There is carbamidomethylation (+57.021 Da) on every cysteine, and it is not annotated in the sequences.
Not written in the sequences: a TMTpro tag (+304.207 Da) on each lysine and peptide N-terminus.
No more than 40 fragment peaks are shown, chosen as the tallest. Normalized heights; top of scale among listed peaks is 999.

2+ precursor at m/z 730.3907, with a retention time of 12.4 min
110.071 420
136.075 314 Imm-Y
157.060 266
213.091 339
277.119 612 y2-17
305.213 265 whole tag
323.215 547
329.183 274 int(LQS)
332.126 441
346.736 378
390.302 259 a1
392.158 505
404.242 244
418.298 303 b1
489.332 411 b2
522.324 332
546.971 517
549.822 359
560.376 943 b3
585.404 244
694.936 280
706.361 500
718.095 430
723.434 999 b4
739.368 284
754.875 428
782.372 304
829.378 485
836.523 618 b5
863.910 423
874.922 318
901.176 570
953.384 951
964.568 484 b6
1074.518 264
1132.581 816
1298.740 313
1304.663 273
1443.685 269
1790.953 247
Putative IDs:
1. IAAYLQSDQF: 0.99
Modifications: only the fixed ones | Molecular formula: C61[13C]7H103N13[15N]2O20 | Calculated monoisotopic mass: 1458.7679 Da | Precursor error: -0.7 ppm | Bonds covered: 6 of 9 | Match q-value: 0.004 | Source protein: Glutathione S-transferase Mu 3 (GSTM3, P21266) | Protein's organism: Homo sapiens | Observed mass: 1458.767 Da | Stretches of unproven order: S7-F10

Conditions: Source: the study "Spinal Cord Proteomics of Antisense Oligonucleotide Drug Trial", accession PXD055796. Sample: Homo sapiens. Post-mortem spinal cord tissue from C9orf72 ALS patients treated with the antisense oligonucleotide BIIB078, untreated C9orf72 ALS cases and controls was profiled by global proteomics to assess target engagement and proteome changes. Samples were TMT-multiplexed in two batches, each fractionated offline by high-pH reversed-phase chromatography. The sample: run type: fraction series; material: spinal cord tissue; extract: high-pH reversed-phase peptide fraction; fraction: 87. The peptides result from digestion with trypsin. Acquisition: HCD on Orbitrap Astral.